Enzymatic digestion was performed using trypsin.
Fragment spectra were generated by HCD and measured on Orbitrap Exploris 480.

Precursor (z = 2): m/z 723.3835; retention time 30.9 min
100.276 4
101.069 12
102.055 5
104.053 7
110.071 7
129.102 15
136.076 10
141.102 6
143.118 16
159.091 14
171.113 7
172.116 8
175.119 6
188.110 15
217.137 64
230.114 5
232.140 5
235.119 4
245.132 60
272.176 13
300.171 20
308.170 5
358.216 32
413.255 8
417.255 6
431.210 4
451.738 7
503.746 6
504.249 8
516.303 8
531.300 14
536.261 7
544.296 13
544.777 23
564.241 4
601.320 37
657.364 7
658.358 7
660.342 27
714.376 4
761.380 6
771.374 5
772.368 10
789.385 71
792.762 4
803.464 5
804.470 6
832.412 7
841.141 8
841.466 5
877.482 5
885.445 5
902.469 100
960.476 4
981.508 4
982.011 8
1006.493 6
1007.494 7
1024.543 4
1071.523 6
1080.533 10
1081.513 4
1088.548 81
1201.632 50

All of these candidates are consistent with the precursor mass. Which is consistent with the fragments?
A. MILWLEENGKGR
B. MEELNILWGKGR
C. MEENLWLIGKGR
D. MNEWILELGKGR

A. A count of matched b and y ions gives 15 for A, 3 for B, 3 for C and 3 for D.

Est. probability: 0.99
Fragment matches:
102.055,immonium E
104.053,immonium M
159.091,immonium W
175.119,y1
217.137,a2
232.140,y2
245.132,b2
272.176,int(LW-CO)
300.171,int(LW)
358.216,b3
413.255,int(ILW)
417.255,y4
451.738,y8 2+
516.303,a4
531.300,y5
536.261,y9-NH3 2+
544.296,b4
544.777,y9 2+
601.320,y10 2+
660.342,y6
714.376,precursor-H2O 2+
771.374,y7-H2O
789.385,y7
885.445,y8-NH3
902.469,y8
1071.523,y9-NH3
1088.548,y9
1201.632,y10